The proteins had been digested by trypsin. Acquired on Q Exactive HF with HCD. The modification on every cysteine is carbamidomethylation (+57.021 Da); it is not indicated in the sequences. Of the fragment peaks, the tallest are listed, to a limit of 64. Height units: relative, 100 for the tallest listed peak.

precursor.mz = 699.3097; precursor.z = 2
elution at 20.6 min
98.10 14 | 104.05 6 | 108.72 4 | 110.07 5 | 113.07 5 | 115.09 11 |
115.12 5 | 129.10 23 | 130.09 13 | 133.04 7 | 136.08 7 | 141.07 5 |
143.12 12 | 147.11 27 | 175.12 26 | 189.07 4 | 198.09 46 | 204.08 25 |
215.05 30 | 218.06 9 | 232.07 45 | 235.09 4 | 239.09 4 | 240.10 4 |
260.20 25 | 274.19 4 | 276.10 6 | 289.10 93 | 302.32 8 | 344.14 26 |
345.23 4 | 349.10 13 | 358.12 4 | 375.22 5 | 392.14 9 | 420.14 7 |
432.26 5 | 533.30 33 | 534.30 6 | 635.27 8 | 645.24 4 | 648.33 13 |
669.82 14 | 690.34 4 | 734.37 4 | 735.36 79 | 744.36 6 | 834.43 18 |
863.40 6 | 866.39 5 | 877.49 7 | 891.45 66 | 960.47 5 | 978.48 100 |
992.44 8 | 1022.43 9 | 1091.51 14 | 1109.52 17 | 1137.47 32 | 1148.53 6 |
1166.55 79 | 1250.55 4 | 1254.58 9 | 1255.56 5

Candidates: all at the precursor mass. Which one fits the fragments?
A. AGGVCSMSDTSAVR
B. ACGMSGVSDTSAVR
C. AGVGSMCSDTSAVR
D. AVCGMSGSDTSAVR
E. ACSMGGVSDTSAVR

Answer: B (ACGMSGVSDTSAVR).

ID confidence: 99%
Ion assignments:
978.48,y10
289.10,b3
1166.55,y12
735.36,y7
891.45,y9
232.07,b2
533.30,y5
175.12,y1
204.08,a2
834.43,y8
1109.52,y11
1091.51,y11-H2O
349.10,int CGM
648.33,y6
218.06,int CG
392.14,a4
133.04,immonium C(cam)
420.14,b4
276.10,int GMS
104.05,immonium M
1148.53,y12-H2O
960.47,y10-H2O
432.26,y4
189.07,int GM
345.23,y3
645.24,b7-H2O
274.19,y2